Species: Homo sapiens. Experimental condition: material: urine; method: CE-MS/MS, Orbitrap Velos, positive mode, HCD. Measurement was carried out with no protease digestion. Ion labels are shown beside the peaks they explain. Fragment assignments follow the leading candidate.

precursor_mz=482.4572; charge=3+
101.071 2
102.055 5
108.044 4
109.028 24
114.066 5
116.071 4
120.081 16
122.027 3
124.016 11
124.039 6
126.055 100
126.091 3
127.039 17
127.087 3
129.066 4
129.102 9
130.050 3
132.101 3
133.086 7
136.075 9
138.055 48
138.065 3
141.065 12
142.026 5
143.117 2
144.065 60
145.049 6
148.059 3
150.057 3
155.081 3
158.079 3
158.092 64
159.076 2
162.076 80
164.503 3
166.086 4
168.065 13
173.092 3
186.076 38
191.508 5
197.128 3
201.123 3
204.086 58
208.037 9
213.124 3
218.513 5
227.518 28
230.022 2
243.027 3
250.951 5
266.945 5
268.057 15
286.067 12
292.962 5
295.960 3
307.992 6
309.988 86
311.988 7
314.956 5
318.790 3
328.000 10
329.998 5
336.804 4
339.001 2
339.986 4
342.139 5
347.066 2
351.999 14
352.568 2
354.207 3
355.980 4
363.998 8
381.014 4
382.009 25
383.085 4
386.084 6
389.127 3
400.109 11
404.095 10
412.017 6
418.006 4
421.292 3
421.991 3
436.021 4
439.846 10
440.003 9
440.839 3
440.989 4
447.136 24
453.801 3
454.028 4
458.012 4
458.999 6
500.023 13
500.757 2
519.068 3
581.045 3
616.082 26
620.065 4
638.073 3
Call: unassigned